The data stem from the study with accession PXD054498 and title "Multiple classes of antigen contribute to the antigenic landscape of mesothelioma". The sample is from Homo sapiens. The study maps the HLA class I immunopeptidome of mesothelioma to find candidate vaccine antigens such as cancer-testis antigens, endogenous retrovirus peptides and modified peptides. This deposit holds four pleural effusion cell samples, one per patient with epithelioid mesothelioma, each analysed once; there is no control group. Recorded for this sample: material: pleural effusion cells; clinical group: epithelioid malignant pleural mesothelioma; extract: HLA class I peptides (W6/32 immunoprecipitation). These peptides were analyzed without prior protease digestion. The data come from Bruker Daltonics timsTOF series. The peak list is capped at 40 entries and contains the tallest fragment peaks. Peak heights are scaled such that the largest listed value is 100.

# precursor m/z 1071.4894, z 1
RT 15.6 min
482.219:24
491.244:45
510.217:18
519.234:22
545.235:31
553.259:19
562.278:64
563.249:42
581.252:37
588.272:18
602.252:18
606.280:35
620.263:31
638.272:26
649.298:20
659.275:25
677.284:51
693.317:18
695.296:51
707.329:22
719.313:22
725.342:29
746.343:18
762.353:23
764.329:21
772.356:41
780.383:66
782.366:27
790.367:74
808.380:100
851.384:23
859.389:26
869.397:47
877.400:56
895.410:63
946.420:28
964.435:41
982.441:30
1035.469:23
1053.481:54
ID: TTSGYAGGLSSA
Probability: 0.99
Not ruled out: n/a
Calculated mass: 1070.4880 Da | Precursor mass error: -5.5 ppm | Explained intensity: 70% | Bond coverage: 10 of 11 | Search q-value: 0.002 | Observed mass: 1070.482 Da | Stretches of unproven order: none
Assignments:
mz,ion
808.380,b9
790.367,b9-H2O
780.383,a9
562.278,y7
895.410,b10
877.400,b10-H2O
1053.481,precursor-H2O
677.284,b8-H2O
695.296,b8
869.397,y10
491.244,y6
964.435,b11-H2O
581.252,b6
620.263,b7-H2O
982.441,b11
725.342,y8
782.366,y9
638.272,b7
482.219,a5
851.384,y10-H2O
707.329,y8-H2O
553.259,a6
510.217,b5